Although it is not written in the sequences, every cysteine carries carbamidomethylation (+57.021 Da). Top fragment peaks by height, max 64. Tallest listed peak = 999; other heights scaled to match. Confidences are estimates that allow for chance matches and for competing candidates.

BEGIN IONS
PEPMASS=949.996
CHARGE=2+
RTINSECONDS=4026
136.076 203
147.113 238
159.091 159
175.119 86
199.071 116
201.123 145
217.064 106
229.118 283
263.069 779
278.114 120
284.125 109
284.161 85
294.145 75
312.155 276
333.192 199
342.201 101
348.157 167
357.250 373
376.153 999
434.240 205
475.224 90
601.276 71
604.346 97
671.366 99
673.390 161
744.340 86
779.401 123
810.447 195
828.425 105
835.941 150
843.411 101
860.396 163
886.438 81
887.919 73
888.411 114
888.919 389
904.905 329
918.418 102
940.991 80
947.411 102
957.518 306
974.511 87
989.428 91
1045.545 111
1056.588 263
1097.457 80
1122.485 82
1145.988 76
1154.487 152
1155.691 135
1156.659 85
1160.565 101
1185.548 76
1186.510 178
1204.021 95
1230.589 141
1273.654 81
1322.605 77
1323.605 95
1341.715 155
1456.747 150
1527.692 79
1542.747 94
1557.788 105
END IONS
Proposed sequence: IDLTDGEVVFHSTQPLK
Probability: 99%
Molecular formula: C85H135N21O28; Theoretical neutral mass: 1897.9785 Da; Cleavages seen: 11 of 16; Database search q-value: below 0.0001; From protein: Protein kinase domain-containing protein (Esi_0133_0031, D7FJD6); Location: 96-112; Observed mass: 1897.977 Da
Peak annotations:
y1	147.113
a2	201.123
b2	229.118
b3	342.201
y3	357.250
y12^2	671.366
y6	673.390
b7	744.340
y14^2	779.401
y7	810.447
y15^2	835.941
b8	843.411
prec-18^2	940.991
y8	957.518
y9	1056.588
y12	1341.715
y13	1456.747
b14	1542.747
y14	1557.788

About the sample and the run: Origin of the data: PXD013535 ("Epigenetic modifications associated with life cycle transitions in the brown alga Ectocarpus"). Sample species: Ectocarpus siliculosus. The study surveys histone post-translational modifications in the brown alga Ectocarpus by mass spectrometry of gel-purified histones. It combines this census with ChIP-seq and RNA-seq of sporophyte and gametophyte generations to relate histone marks to generation-biased gene expression. The deposited runs are identification runs. Recorded for this sample: strain: Ec32; material: histones from isolated nuclei; extract: acid-extracted histones, SDS-PAGE gel band, protease digest. Enzyme used for proteolysis: trypsin. Note that the data were acquired on Q Exactive HF-X with HCD fragmentation.